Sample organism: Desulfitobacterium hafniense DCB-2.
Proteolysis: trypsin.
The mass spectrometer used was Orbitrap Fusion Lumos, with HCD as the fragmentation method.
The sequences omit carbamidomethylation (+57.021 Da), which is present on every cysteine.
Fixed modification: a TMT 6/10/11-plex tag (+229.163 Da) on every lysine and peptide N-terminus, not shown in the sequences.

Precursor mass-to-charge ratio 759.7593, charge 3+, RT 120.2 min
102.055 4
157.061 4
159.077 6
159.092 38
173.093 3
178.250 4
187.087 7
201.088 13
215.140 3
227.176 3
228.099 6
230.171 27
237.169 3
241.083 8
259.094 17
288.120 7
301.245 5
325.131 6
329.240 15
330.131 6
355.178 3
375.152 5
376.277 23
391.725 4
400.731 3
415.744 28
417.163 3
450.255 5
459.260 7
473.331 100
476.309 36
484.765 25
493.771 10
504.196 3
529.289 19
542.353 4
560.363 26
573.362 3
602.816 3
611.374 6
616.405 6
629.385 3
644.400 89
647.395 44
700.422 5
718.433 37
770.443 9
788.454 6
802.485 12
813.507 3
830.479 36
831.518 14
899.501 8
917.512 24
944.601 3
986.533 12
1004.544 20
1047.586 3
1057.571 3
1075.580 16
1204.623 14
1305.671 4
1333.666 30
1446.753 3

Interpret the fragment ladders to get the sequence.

The precursor at m/z 759.7593, charge 3+, has a neutral mass of 2276.256 Da.

Reading from the C-terminal end, the y series starts at water plus a proton (19.018):
y1 376.277: +357.259 = K(+229.16)
y2 473.331: +97.054 = P
y3 560.363: +87.032 = S
y4 647.395: +87.032 = S
y5 718.433: +71.038 = A
y6 831.518: +113.085 = L/I
y7 944.601: +113.083 = L/I
Delta (MH+ - last y): 1332.66 = a stretch that the mass alone does not identify

Beginning at a proton (1.007), read the b ions from the N-terminus:
b1 329.240: +328.233 = V with the terminal +229.16
b2 476.309: +147.069 = F
b3 573.362: +97.053 = P
b4 644.400: +71.038 = A
b5 830.479: +186.079 = W
b6 917.512: +87.033 = S
b7 1004.544: +87.032 = S
b8 1075.580: +71.036 = A
b9 1204.623: +129.043 = E
b10 1333.666: +129.043 = E
b11 1446.753: +113.087 = L/I

Assigned peptide VFPAWSSAEEILASSPK, theoretical mass 2276.246 Da. The masses do not tell L from I, so that choice is not read from the ladders.

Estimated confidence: very high, 99%
Matched peaks:
102.06,imm E
159.08,SA internal
159.09,imm W
173.09,AE-CO internal
201.09,AE internal
227.18,IL internal
230.17,cleaved tag
237.17,y2^2
241.08,EE-H2O internal
259.09,EE internal
288.12,SAE internal
301.25,a1
329.24,b1
330.13,AEE internal
355.18,PAW internal
375.15,SSAE internal
376.28,y1
417.16,SAEE internal
473.33,y2
476.31,b2
542.35,y3-H2O
560.36,y3
573.36,b3
616.41,a4
629.39,y4-H2O
644.40,b4
647.40,y4
700.42,y5-H2O
718.43,y5
802.49,a5
813.51,y6-H2O
830.48,b5
831.52,y6
899.50,b6-H2O
917.51,b6
944.60,y7
986.53,b7-H2O
1004.54,b7
1047.59,a8
1057.57,b8-H2O
1075.58,b8
1204.62,b9
1305.67,a10
1333.67,b10
1446.75,b11